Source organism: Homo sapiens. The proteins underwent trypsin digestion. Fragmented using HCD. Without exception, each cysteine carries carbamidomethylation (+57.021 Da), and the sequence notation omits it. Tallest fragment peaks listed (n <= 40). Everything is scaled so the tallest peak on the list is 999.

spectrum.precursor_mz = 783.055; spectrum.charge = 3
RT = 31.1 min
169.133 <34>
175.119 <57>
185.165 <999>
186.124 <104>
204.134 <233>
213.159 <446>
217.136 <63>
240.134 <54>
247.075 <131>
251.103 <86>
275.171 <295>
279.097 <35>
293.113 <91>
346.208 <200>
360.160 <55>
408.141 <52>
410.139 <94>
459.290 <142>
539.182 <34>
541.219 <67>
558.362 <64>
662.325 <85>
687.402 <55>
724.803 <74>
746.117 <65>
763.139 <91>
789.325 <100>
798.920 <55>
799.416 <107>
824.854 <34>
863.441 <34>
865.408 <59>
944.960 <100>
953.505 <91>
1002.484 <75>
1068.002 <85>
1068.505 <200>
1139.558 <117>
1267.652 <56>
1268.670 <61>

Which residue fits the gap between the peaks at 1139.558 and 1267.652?
Subtraction gives 128.094, which matches the residue mass of lysine (K) (128.095).

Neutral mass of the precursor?
That works out to 2346.143 Da: (m/z − 1.00728) × 3.

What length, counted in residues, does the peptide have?
21 residues.

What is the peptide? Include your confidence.
VIMDYESLEKAN(deam)HEEVLAAGK [very high]

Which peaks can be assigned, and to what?
204.134 -> y2; 275.171 -> y3; 346.208 -> y4; 459.290 -> y5; 558.362 -> y6; 687.402 -> y7; 953.505 -> y9; 1139.558 -> y11; 1267.652 -> y12; 798.920 -> y15(2+); 863.441 -> y16(2+); 944.960 -> y17(2+); 1002.484 -> y18(2+); 1068.002 -> y19(2+); 213.159 -> b2; 186.124 -> y2-18; 799.416 -> y8-17; 185.165 -> a2; 247.075 -> int(MD); 251.103 -> int(DY-28); 279.097 -> int(DY); 293.113 -> int(YE); 360.160 -> int(IMD); 408.141 -> int(DYE); 410.139 -> int(MDY); 539.182 -> int(MDYE); 1068.505 -> y19(2+) isotope

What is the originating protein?
Purine nucleoside phosphorylase (PNP, P00491), residues 245 to 265.